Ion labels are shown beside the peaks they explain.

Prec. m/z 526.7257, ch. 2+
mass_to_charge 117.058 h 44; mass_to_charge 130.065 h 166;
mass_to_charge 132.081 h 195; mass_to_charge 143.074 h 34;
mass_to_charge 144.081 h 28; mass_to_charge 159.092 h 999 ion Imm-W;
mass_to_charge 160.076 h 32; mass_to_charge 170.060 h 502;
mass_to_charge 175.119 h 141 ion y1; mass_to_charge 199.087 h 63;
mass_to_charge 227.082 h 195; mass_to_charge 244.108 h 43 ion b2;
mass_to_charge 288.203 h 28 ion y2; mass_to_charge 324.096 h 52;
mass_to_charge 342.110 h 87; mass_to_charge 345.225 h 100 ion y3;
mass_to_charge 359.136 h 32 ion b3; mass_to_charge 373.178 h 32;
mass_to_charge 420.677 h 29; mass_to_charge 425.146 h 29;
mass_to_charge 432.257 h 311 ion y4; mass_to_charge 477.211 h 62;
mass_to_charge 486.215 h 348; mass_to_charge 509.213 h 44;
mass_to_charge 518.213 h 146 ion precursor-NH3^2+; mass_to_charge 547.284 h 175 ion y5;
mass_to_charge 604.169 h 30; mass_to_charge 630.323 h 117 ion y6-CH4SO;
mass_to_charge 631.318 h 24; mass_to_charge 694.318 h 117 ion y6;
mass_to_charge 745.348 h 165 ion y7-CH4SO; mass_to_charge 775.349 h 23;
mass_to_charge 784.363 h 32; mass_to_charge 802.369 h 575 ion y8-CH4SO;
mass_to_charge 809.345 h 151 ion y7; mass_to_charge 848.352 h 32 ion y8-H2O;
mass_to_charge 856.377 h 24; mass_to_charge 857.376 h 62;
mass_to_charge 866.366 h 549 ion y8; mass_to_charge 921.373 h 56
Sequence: WGDM[+15.9949]DSGLR, probability 99%
Modifications: oxidation on M4; Formula: C43H65N13O16S; Monoisotopic mass: 1051.4393 Da; Error: -2.3 ppm; Matched intensity: 63%; Cleavages seen: 8 of 8; Source protein: Uncharacterized protein (RvY_01002-1, A0A1D1UES0); Protein positions: 208-216; Protein's organism: Ramazzottius varieornatus; Measured neutral mass: 1051.437 Da; Residues the ladder does not order: none

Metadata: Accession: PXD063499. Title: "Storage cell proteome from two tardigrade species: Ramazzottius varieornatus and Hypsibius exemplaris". The study's record names Ramazzottius varieornatus and Hypsibius exemplaris. Conditions of this sample: material: storage cells; treatment: starved 48 h. Peptides were produced with trypsin as the protease. The peptide ions were fragmented by HCD; the mass spectrometer was Orbitrap Exploris 480.